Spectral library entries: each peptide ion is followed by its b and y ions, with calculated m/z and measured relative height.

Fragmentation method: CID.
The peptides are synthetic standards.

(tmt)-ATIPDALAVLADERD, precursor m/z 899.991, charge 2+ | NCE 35
290.1459 3 y2
301.2073 7 b1
402.2550 12 b2
419.1885 53 y3
515.3391 20 b3
534.2155 5 y4
594.2988 3 y11^2
605.2526 5 y5
612.3918 8 b4
642.8251 5 y12^2
699.3672 5 y13^2
718.3366 13 y6
727.4188 43 b5
749.8910 8 y14^2
798.4559 22 b6
817.4050 15 y7
833.4723 100 b14^2
888.4421 10 y8
911.5400 7 b7
982.5771 10 b8
1001.5262 5 y9
1072.5634 23 y10
1081.6455 13 b9
1187.5902 2 y11
1194.7295 8 b10
1265.7666 7 b11
1284.6431 32 y12
1380.7936 55 b12
1397.7271 5 y13
1498.7748 5 y14
1509.8362 2 b13

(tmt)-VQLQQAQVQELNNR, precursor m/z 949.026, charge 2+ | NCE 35
289.1619 3 y2
329.2386 52 b1
403.2048 12 y3
457.2972 100 b2
516.2889 59 y4
570.3813 59 b3
645.3315 40 y5
698.4398 82 b4
720.8813 2 y12^2
773.3900 69 y6
784.9106 1 y13^2
826.4984 96 b5
872.4584 66 y7
897.5355 74 b6
1000.5170 56 y8
1025.5941 94 b7
1071.5542 99 y9
1124.6625 88 b8
1199.6127 81 y10
1252.7211 47 b9
1327.6713 78 y11
1381.7637 59 b10
1440.7554 69 y12
1494.8478 27 b11
1568.8140 87 y13
1608.8907 9 b12
1722.9336 16 b13

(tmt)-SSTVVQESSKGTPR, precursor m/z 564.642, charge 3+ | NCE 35
175.1190 8 y1
187.1133 2 y3^2
215.6241 2 y4^2
272.1717 27 y2
279.6715 12 y5^2
317.2022 4 b1
323.1876 4 y6^2
366.7036 17 y7^2
373.2194 17 y3
404.2343 4 b2
430.2408 75 y4
431.2249 25 y8^2
495.2542 15 y9^2
505.2820 35 b3
544.7884 44 y10^2
558.3358 100 y5
604.3503 85 b4
631.8431 10 b10^2
644.8464 6 y12^2
645.3679 29 y6
660.3538 12 b11^2
703.4188 54 b5
710.8777 27 b12^2
732.3999 38 y7
759.4041 56 b13^2
831.4774 15 b6
861.4424 25 y8
960.5200 17 b7
989.5010 13 y9
1047.5520 2 b8
1088.5695 2 y10
1134.5840 8 b9